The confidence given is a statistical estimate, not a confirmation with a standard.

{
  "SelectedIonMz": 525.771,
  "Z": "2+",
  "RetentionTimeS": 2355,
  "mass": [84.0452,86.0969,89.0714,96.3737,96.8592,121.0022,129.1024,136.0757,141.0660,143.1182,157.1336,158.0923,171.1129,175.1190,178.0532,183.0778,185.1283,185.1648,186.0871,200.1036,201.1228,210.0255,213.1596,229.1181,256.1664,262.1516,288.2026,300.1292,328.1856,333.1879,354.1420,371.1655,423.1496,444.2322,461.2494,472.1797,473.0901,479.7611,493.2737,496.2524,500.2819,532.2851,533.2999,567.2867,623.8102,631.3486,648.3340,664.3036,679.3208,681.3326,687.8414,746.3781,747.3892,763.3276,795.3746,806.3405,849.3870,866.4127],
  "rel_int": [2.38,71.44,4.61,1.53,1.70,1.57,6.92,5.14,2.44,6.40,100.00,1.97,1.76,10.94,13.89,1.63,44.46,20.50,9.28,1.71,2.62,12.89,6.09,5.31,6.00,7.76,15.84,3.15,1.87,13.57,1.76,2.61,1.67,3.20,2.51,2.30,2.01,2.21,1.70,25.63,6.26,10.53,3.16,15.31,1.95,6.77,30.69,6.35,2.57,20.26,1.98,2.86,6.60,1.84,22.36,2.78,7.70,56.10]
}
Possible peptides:
  AIANNAYASR	0.99
Molecular formula: C44H71N15O15 | Calculated mass: 1049.5254 Da | Matched intensity: 68% | Bond coverage: 8 of 9 | Order not shown by the fragments: A1-I2
Explained peaks:
immonium L/I	86.10
immonium Y	136.08
a2+	157.13
y1-NH3+	158.09
y1+	175.12
b2+	185.13
internal-AN	186.09
b3+	256.17
y2+	262.15
internal-ANN	300.13
y3+	333.19
internal-ANNA	371.17
y4+	496.25
y5+	567.29
y6-NH3+	664.30
y6+	681.33
y7+	795.37
y8-NH3+	849.39
y8+	866.41

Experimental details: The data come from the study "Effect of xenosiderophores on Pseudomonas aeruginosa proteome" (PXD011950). Sample: Pseudomonas aeruginosa PAO1. Conditions of this sample: strain: PAO1; material: cell lysate; medium: iron-starvation medium. Proteins were subjected to digestion with trypsin. Instrument: Q Exactive.